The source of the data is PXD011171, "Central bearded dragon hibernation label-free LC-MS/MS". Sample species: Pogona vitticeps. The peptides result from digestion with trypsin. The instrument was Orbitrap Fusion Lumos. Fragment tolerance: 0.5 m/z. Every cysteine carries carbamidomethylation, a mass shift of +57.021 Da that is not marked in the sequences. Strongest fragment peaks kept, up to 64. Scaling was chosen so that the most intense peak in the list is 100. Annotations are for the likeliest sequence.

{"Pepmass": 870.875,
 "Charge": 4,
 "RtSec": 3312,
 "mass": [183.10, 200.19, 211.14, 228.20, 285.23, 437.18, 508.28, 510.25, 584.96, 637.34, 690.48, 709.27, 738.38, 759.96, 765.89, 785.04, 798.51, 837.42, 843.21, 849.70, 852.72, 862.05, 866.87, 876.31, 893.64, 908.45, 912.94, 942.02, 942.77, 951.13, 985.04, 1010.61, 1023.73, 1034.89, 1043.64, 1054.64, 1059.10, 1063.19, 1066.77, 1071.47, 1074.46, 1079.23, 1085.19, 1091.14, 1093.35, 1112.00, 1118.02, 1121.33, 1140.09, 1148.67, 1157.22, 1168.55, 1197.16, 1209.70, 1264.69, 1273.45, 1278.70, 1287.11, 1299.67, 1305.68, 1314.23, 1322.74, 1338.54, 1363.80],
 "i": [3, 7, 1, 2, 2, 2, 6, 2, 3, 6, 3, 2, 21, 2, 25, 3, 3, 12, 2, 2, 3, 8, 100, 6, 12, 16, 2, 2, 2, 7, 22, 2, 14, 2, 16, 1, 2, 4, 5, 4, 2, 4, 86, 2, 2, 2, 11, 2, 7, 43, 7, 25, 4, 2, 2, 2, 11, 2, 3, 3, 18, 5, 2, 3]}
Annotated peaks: y3 at 437.18; y4 at 508.28; y5 at 637.34; y6 at 738.38; y7 at 837.42; y8 at 908.45; y9 at 1071.47; y10 at 1168.55; y10 2+ at 584.96; y17 2+ at 985.04; y18 2+ at 1063.19; y26 3+ at 1023.73; y28 3+ at 1085.19; b2 at 228.20; b3 at 285.23; b20 2+ at 1157.22; b23 2+ at 1322.74; b5-H2O at 510.25; b18-H2O 2+ at 1010.61; b20-H2O 3+ at 765.89; a2 at 200.19
Matches:
* QVGQDGCGYFEDRRPSANCDPYAVTEAMMR, 99%
PTMs: only the fixed ones | Molecular formula: C143H218N44O50S4 | Theoretical neutral mass: 3479.4751 Da | Explained intensity: 47% | Backbone bonds with an ion: 13 of 29 | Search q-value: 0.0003 | From protein: Glutamine synthetase (LOC110087437, A0A6J0UVP6) | Observed mass: 3479.471 Da | Stretches of unproven order: Q1-V2, D5-D12, R14-D20, M28-R30